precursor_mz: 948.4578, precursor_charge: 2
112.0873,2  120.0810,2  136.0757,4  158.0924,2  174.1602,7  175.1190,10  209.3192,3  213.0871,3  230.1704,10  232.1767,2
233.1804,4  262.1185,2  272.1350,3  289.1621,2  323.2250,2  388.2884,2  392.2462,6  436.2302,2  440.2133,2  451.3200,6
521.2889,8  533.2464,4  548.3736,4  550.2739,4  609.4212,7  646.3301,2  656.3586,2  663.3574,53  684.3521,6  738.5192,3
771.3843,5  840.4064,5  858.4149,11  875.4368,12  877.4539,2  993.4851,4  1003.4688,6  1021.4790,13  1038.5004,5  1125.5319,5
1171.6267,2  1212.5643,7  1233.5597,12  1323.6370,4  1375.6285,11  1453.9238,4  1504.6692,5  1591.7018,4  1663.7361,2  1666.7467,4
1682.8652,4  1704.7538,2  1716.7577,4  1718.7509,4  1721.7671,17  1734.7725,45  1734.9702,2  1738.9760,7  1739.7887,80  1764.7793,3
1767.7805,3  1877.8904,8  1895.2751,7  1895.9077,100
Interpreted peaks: imm(R-NH3) = 112.0873 | imm(F) = 120.0810 | imm(Y) = 136.0757 | y1-NH3+ = 158.0924 | y1+ = 175.1190 | y2-NH3+ = 272.1350 | y2+ = 289.1621 | b1+ = 392.2462 | y3+ = 436.2302 | int PDIN = 440.2133 | b2+ = 521.2889 | y4-NH3+ = 533.2464 | y4+ = 550.2739 | y5-NH3+ = 646.3301 | a3+ = 656.3586 | y5+ = 663.3574 | b3+ = 684.3521 | b4+ = 771.3843 | b5-H2O+ = 840.4064 | b5+ = 858.4149 | y7+ = 875.4368 | a6+ = 993.4851 | b6-H2O+ = 1003.4688 | b6+ = 1021.4790 | y8+ = 1038.5004 | y9+ = 1125.5319 | y10+ = 1212.5643 | b8+ = 1233.5597 | y11+ = 1375.6285 | y12+ = 1504.6692 | prec+ = 1895.9077
Best candidate: (+304.21)-SEYSSYPDINFNR, 0.99
Mods: a TMTpro tag on the N-terminus | Calculated mass: 1894.9022 Da | Mass error: -0.6 ppm | Explained intensity: 55% | Backbone bonds with an ion: 11 of 12 | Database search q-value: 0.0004 | Source protein: poly(ADP-ribose) glycohydrolase (PARG, A0A9F2R6K2) | Position in protein: 55-67 | Protein's organism: Python bivittatus | Stretches of unproven order: P7-D8

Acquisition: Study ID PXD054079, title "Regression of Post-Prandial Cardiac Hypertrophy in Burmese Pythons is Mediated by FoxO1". The biological source of the sample is Python bivittatus. Sample details: material: heart ventricle tissue; mixed: pooled feeding timepoints (TMT multiplex). The proteins were cleaved with trypsin. Data were collected on Q Exactive HF-X. Fragment peaks have been charge-reduced to 1+ wherever their charge could be determined.